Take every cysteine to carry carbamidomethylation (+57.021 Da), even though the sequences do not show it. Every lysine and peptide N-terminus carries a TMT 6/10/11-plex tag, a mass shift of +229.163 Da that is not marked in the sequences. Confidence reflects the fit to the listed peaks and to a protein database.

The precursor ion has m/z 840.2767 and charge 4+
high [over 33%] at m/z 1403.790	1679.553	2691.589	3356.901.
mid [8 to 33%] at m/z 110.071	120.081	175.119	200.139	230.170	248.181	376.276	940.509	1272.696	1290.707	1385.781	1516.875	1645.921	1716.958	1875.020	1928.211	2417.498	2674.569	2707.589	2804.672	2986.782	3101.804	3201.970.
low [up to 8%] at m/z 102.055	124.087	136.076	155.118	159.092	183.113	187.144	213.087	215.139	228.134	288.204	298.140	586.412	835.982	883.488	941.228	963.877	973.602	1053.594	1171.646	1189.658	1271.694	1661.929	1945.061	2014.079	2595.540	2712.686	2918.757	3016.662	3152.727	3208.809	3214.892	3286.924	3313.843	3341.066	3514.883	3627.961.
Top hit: KKELQELNELFKPVVAAQK
Probability: 60%
Other candidates: PWVEPKPRPGPEQKPKLTK (10%)
More than one peptide fits the precursor and some of the fragments.
Precursor neutral mass: 3357.078 Da
Labelled peaks (first sequence): 102.055 [Imm-E]; 120.081 [Imm-F]; 230.170 [intact tag]; 376.276 [y1]; 1679.553 [precursor²⁺]; 2417.498 [b12]; 2712.686 [b15]

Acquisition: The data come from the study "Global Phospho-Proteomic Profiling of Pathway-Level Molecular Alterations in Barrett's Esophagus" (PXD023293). The sample under study is from Homo sapiens. Conditions of this sample: material: esophageal biopsy; multiplexed: Barrett's esophagus, paired adjacent normal and non-Barrett's control biopsies. Digest: trypsin. Mass spectrometer: Q Exactive HF-X. Fragments with a clear isotope pattern were recalculated as singly charged ions.